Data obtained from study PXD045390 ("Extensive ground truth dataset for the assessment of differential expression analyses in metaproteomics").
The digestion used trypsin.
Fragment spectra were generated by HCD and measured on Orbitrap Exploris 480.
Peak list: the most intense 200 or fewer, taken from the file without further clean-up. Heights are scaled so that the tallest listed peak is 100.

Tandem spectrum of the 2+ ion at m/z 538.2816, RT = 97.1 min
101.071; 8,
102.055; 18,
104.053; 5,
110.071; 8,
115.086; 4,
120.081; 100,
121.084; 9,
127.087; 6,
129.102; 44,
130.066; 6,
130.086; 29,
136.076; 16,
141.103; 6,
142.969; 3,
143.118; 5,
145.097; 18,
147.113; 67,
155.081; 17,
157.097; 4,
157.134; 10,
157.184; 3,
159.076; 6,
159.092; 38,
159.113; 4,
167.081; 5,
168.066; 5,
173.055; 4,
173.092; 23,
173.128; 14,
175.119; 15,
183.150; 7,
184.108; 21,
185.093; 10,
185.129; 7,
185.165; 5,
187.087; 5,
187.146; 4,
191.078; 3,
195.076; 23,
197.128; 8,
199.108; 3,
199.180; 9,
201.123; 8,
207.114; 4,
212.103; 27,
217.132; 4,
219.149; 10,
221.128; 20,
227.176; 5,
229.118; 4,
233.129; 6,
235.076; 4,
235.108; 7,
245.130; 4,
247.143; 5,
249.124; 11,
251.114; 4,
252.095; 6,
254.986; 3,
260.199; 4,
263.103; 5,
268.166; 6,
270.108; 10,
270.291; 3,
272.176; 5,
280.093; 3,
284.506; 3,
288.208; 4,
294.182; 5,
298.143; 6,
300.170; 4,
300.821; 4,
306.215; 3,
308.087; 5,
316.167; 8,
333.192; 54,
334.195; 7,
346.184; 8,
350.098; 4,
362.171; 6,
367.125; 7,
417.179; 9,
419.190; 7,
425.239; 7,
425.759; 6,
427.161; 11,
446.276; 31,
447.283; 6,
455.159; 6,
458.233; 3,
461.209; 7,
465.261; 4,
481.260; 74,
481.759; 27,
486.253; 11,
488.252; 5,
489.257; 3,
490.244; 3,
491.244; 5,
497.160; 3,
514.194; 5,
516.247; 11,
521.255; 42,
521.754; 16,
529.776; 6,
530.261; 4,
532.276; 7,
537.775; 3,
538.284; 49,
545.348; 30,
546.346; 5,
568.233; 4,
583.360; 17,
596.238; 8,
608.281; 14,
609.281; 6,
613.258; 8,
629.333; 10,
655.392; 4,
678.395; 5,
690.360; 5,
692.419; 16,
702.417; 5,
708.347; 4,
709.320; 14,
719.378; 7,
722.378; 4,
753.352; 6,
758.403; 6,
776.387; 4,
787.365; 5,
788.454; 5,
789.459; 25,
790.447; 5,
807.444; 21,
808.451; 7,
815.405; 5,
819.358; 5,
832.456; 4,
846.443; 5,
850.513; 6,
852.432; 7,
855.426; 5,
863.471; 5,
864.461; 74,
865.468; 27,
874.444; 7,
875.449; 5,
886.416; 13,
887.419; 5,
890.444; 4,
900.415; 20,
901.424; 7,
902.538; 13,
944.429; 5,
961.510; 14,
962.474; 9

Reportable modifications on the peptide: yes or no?
No, nothing to report.

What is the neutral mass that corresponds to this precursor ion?
(m/z − 1.00728) × 2 = 1074.549 Da.

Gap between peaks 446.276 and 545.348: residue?
The gap amounts to 99.072; the matching residue is valine (V) at residue mass 99.068.

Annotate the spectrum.
y1 +K 147.113 | y2 +W 333.192 | y3 +L 446.276 | y4 +V 545.348 | y5 +F 692.419 | y6 +D 807.444 | y7 +G 864.461 | y8 +P 961.510 | y8²⁺ 481.260 | b2 +NP 212.103 | y1-H2O 129.102 | y1-NH3 130.086 | y2-NH3 316.167 | y7-H2O 846.443 | b2-NH3 195.076 | b3-H2O 251.114 | b3-NH3 252.095 | b4-NH3 367.125 | b5-NH3 514.194 | b6-NH3 613.258 | a2 184.108 | parent²⁺ 538.284 | int(PG-CO) 127.087 | int(PG) 155.081 | int(GD) 173.055 | int(FV-CO) 219.149 | int(DF-CO) 235.108 | int(FV) 247.143 | int(DF) 263.103 | int(PGD) 270.108 | int(LW-CO) 272.176 | int(LW) 300.170 | int(DFV) 362.171 | int(PGDF) 417.179 | int(GDFV) 419.190 | int(PGDFV) 516.247 | int(PGDFVL) 629.333 | F immonium 120.081 | W immonium 159.092 | F immonium 13C 121.084 | y2 13C 334.195 | y3 13C 447.283 | y8²⁺ 13C 481.759 | y4 13C 546.346 | y6 13C 808.451 | y7 13C 865.468

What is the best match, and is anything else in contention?
NPGDFVLWK - 99%

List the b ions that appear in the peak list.
b2.